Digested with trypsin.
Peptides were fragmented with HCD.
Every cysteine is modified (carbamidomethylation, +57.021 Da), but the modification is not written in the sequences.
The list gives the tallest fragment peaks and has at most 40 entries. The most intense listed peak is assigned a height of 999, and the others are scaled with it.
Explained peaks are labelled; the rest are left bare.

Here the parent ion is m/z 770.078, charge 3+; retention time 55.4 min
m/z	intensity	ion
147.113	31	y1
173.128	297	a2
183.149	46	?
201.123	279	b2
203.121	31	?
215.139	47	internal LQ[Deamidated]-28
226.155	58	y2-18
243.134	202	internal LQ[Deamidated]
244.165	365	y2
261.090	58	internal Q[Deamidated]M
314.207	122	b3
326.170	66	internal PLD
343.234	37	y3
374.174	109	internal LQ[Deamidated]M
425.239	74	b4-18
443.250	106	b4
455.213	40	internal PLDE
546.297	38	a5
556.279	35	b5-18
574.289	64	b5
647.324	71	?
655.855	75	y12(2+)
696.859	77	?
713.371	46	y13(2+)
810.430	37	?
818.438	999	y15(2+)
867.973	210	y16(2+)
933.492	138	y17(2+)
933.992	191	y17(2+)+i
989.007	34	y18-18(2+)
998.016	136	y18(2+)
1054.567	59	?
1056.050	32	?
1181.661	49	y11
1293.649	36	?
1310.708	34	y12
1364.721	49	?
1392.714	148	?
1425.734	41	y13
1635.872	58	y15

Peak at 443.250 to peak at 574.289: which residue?
A gap of 131.039 fits methionine (M), residue mass 131.040.

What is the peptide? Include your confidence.
1) SLLQ[Deamidated]MVPLDEGASERPLQVPK, probability 0.99

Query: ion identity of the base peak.
The peak at m/z 818.438 comes from y15(2+), that is, the last 15 residues (PLDEGASERPLQVPK), charge 2+.

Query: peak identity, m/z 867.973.
Ion: y16(2+). m/z: 867.973. Corresponds to the last 16 residues (VPLDEGASERPLQVPK), charge 2+.